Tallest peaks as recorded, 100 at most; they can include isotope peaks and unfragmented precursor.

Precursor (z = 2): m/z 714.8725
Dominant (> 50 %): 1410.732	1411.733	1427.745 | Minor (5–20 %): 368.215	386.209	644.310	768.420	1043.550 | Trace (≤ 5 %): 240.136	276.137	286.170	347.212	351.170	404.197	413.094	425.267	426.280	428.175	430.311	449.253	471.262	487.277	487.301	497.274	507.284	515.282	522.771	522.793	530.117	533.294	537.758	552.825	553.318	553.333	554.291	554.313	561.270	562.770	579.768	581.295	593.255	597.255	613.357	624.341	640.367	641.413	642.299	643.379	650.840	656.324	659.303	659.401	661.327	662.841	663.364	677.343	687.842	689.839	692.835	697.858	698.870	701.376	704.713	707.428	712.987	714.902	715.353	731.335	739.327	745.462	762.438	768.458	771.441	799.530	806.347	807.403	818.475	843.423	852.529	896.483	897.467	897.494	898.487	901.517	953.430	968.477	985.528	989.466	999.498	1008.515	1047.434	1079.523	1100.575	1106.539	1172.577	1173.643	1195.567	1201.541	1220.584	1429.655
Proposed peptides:
1. QKEFQQSQHLR (confidence 0.90)
Modified residues: none
Elemental formula: C61H97N21O19
Matched intensity: 10%
Bond coverage: 8 of 10
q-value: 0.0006
Peptide ends: one end was not made by the enzyme
Order not fixed by the main ion series: H9-R11
Peak labels: 425.267 [y3], 553.318 [y4], 640.367 [y5], 768.420 [y6], 896.483 [y7], 1043.550 [y8], 1172.577 [y9], 650.840 [y10^2+], 386.209 [b3], 661.327 [b5], 240.136 [b2-17], 644.310 [b5-17], 562.770 [b9-17^2+]

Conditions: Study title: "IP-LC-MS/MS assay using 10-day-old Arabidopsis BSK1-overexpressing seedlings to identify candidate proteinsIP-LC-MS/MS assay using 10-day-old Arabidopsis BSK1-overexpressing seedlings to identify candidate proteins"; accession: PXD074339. The sample comes from Arabidopsis thaliana. Sample details: material: seedlings; time: 10 days; extract: anti-GFP immunoprecipitation. Cleaved with trypsin. Mass spectrometer timsTOF Pro, fragmentation CID.